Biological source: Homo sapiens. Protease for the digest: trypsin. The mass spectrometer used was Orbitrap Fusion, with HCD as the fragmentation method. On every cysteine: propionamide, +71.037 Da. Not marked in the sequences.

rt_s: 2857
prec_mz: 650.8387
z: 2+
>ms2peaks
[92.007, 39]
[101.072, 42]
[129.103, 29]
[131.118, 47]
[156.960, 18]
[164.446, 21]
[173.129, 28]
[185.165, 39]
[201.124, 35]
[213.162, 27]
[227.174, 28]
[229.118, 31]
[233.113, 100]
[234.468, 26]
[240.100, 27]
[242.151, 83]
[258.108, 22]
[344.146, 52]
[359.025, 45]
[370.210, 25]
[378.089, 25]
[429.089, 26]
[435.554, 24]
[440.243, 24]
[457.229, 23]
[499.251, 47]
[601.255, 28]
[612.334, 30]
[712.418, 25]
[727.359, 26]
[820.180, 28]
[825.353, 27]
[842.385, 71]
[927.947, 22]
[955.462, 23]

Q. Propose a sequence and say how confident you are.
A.
1. LQQELDDLLVD, probability 99%

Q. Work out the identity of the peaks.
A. Imm-Q 101.072, y2 233.113, b2 242.151, int LDD 344.146, b3 370.210, int LDDL 457.229, b4 499.251, b5 612.334, b6 727.359, b7-17 825.353, b7 842.385, b8 955.462

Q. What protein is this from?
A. Myosin-9 (MYH9, P35579), residues 1418 to 1428.

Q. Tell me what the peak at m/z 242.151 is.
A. m/z 242.151 represents b2, namely the first 2 residues (LQ), charge 1+.

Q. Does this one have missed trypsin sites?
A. Missed sites: 0.